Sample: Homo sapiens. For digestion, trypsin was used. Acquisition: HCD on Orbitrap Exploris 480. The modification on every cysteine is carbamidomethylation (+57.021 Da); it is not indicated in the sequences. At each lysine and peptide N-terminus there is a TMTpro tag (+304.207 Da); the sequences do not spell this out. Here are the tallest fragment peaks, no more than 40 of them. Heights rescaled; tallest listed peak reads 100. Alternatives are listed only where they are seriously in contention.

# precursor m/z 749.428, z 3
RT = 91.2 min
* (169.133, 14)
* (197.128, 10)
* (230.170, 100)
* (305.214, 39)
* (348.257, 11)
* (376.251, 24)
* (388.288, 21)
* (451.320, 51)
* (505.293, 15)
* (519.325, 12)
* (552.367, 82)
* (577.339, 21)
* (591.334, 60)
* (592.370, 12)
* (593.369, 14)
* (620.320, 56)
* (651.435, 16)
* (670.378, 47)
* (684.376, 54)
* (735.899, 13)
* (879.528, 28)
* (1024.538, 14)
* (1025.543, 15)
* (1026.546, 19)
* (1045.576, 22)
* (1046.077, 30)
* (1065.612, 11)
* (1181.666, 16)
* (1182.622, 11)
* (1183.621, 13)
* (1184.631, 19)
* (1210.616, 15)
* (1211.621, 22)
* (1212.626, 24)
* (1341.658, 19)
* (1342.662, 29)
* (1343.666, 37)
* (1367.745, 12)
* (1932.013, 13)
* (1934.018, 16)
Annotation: 169.133 = internal PV-28; 197.128 = internal PV; 305.214 = whole tag; 348.257 = a1; 376.251 = b1; 451.320 = y1; 505.293 = b2; 552.367 = y2; 591.334 = b5(2+); 620.320 = b3; 651.435 = y3; 684.376 = b6(2+); 879.528 = y5; 1065.612 = y6; 1181.666 = b5; 1367.745 = b6
Plausible peptides: {"AEDKEWMPVTK": "very strong, 99%"}
Modifications: only the fixed ones | Formula: C83[13C]21H167N17[15N]6O28S | Matched intensity: 47% | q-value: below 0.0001 | Protein match: Small ribosomal subunit protein uS5 (RPS2, P15880) | Position in protein: 55-65 | Residues the ladder does not order: K4-E5, M7-P8